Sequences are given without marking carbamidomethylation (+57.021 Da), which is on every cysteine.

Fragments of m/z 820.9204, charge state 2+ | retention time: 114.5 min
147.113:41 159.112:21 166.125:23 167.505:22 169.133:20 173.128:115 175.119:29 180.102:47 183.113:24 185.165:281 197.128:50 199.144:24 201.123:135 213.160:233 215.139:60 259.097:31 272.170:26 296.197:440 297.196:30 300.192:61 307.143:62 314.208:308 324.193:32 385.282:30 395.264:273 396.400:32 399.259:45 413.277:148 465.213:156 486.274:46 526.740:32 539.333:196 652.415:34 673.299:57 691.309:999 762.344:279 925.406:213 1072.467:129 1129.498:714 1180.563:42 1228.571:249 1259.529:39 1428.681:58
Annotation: y1 = 147.113 | y2 = 307.143 | y4 = 465.213 | y6 = 691.309 | y7 = 762.344 | y8 = 925.406 | y9 = 1072.467 | y10 = 1129.498 | y11 = 1228.571 | y13 = 1428.681 | b2 = 213.160 | b3 = 314.208 | b4 = 413.277 | y6-H2O = 673.299 | b3-H2O = 296.197 | b4-H2O = 395.264 | a2 = 185.165 | a4 = 385.282 | TV-CO internal = 173.128 | TV-H2O internal = 183.113 | IT-H2O internal = 197.128 | VV internal = 199.144 | TV internal = 201.123 | IT internal = 215.139 | TVV internal = 300.192
Possible sequences: {"VITVVGFYAPEGTCK": "high, 99%"}
Mods: only the fixed ones | Molecular formula: C75H117N17O22S | Calculated mass: 1639.8280 Da | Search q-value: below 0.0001 | Protein's organism: Bdellovibrio bacteriovorus | Neutral mass: 1639.826 Da | Stretches of unproven order: V1-I2, P10-E11, G12-T13

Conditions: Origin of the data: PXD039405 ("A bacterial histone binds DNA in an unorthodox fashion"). Sample details: organism: Bdellovibrio bacteriovorus; material: cells; extract: whole cell extract; method: Q Exactive, HCD, 120 min gradient. Cleaved with trypsin. Fragmentation = HCD.